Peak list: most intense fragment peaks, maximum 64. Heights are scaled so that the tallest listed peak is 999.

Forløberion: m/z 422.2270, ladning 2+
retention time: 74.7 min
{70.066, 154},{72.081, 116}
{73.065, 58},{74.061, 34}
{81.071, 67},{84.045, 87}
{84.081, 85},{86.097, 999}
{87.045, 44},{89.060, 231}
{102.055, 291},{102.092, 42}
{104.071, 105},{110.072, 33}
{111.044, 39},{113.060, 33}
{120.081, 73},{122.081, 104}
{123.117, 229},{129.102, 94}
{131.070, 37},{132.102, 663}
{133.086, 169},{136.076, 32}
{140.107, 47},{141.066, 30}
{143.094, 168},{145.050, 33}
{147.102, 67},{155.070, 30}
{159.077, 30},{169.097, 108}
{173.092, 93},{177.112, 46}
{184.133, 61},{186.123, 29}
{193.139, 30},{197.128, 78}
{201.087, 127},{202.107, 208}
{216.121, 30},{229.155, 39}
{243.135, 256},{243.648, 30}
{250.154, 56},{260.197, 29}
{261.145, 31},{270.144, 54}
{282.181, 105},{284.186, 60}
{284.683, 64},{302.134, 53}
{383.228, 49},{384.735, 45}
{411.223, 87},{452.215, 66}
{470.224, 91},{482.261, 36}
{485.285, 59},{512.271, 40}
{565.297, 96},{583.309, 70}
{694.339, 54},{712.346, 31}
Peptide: AETPALEL
Match probability: 98%
PTMs: none; Chemical formula: C37H62N8O14; Theoretical neutral mass: 842.4385 Da; Matched intensity: 55%; Backbone bonds with an ion: 5 of 7; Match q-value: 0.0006; Order not fixed by the main ion series: A1-E2, P4-A5
Assigned peaks:
* 132.102 = y1
* 261.145 = y2
* 201.087 = b2
* 302.134 = b3
* 470.224 = b5
* 583.309 = b6
* 712.346 = b7
* 243.135 = y2-18
* 452.215 = b5-18
* 565.297 = b6-18
* 694.339 = b7-18
* 173.092 = a2
* 169.097 = internal PA
* 270.144 = internal TPA
* 282.181 = internal PAL
* 383.228 = internal TPAL
* 411.223 = internal PALE
* 70.066 = imm P
* 74.061 = imm T
* 84.045 = imm E-18
* 86.097 = imm L/I
* 102.055 = imm E

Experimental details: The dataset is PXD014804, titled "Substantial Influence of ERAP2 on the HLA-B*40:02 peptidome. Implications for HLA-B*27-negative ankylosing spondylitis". Source species: Homo sapiens. The sample: strain: HMy2.C1R transfected with HLA-B*40:02; material: B lymphoblastoid cells; extract: HLA class I-bound peptides (W6/32 immunoaffinity, acid elution). Data were acquired on peptides that had not been treated with a protease. Note that the data were acquired on Q Exactive with HCD fragmentation.